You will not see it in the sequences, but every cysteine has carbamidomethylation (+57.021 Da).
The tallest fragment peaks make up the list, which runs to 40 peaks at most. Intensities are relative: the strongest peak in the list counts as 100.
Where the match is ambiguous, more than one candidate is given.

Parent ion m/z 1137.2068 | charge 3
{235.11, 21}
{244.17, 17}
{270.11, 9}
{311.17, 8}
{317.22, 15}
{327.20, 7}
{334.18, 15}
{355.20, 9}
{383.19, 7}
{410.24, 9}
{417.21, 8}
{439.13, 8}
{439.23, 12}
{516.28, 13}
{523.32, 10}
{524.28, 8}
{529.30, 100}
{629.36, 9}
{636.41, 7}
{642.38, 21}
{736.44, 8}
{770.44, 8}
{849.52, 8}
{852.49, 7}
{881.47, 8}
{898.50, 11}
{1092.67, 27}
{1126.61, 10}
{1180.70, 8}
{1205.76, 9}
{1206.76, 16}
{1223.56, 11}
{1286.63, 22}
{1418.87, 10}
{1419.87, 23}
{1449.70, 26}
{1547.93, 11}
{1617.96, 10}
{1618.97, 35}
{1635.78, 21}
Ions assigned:
317.22	y3
529.30	y5
642.38	y6
770.44	y7
898.50	y8
1126.61	y10
1286.63	y11
1449.70	y12
1635.78	y13
235.11	b2
334.18	b3
1223.56	b11
881.47	y8-17
516.28	b5-18
629.36	b6-18
270.11	internal-PDG
311.17	internal-PVN
383.19	internal-LPDG
439.13	internal-YCD
439.23	internal-PVNQ
Candidates:
#1 YAVLSITEGCEPVNQLWYCDLQQLPDGIK 0.90
Modified residues: only the fixed ones | Chemical formula: C152H233N37O48S2 | Calculated mass: 3408.6370 Da | Mass error: -11.3 ppm | Share of listed intensity explained: 59% | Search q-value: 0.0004 | Protein's organism: Sparus aurata | Measured neutral mass: 3408.599 Da

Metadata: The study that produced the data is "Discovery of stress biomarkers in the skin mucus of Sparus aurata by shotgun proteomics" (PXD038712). The sample was prepared from Sparus aurata. Sample conditions: material: skin mucus; treatment: hypoxia. Digestion protease: trypsin. The mass spectrometer was Q Exactive.